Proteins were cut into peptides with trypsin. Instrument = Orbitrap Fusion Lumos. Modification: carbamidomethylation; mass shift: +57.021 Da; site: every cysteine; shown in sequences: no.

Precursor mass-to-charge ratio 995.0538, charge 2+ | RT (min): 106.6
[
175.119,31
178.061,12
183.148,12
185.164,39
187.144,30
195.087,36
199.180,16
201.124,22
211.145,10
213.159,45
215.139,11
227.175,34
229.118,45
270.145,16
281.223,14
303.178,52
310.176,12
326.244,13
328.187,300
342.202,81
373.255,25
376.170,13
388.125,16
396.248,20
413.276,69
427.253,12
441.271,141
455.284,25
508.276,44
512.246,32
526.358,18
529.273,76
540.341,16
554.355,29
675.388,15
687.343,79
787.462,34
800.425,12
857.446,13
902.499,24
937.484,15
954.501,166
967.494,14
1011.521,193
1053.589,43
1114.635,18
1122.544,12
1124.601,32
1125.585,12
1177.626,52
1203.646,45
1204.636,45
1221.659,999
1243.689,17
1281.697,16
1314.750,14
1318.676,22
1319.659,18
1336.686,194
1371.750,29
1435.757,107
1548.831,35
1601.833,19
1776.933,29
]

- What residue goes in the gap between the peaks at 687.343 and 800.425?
  Taking the difference yields 113.082, in agreement with leucine or isoleucine (L/I), residue mass 113.084.

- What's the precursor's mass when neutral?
  1988.093 Da. Working: subtract the proton mass 1.00728 from the m/z, then multiply by 2.

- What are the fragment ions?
  175.119 -> y1 +R, 303.178 -> y2 +Q, 529.273 -> y4 +PE, 687.343 -> y6 +GT, 800.425 -> y7 +L, 857.446 -> y8 +G, 954.501 -> y9 +P, 1011.521 -> y10 +G, 1124.601 -> y11 +L, 1221.659 -> y12 +P, 1336.686 -> y13 +D, 1435.757 -> y14 +V, 1548.831 -> y15 +L, 213.159 -> b2 +IV, 328.187 -> b3 +D, 441.271 -> b4 +L, 554.355 -> b5 +L, 512.246 -> y4-NH3, 1203.646 -> y12-H2O, 1204.636 -> y12-NH3, 1318.676 -> y13-H2O, 1319.659 -> y13-NH3, 310.176 -> b3-H2O, 185.164 -> a2, 413.276 -> a4, 526.358 -> a5, 183.148 -> int(PL-CO), 199.180 -> int(LL-CO), 201.124 -> int(DL-CO), 211.145 -> int(PL), 227.175 -> int(LL), 229.118 -> int(DL), 326.244 -> int(LLV), 342.202 -> int(DLL)

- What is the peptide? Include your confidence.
  IVDLLVDPLGPGLGTPEQR (confidence 99%)

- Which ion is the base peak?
  It is y12 at m/z 1221.659: the last 12 residues (PLGPGLGTPEQR), charge 1+.

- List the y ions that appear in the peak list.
  y1, y2, y4, y6, y7, y8, y9, y10, y11, y12, y13, y14 and y15.